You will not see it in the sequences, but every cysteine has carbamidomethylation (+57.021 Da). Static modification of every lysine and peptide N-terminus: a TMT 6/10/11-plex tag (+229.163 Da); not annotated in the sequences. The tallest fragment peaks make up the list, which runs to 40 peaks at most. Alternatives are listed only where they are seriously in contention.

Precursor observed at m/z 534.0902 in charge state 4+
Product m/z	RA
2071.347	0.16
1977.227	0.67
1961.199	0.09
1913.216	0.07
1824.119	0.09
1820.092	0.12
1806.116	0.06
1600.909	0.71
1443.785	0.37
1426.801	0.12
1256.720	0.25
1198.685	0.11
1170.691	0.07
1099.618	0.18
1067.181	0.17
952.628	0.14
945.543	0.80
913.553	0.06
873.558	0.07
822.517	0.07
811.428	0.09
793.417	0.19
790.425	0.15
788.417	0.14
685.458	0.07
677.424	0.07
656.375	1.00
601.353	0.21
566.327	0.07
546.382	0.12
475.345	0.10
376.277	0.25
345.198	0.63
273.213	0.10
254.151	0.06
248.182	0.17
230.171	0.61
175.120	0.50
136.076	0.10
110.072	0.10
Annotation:
230.171 tag ion
376.277 y1
822.517 y8-NH3^2
1067.181 p^2
Best match: VGSKKEIQEAK
Match probability: 0.60
Could also be: another sequence or form (prob. 0.40)
Observed mass: 2132.332 Da

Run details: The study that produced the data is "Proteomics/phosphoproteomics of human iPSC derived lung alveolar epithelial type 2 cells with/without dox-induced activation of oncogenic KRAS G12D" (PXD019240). Sampled organism(s): Homo sapiens. The sample: strain: iPSC line with NKX2-1 GFP and SFTPC tdTomato reporters; material: iPSC-derived alveolar epithelial type 2 cells; genotype: doxycycline-inducible KRAS G12D in AAVS1; extract: whole proteome; tmt mix: doxycycline vs vehicle. The proteins had been digested by trypsin. Recorded on Q Exactive HF-X. Fragment m/z values are singly charged equivalents where a charge could be assigned, and as recorded otherwise.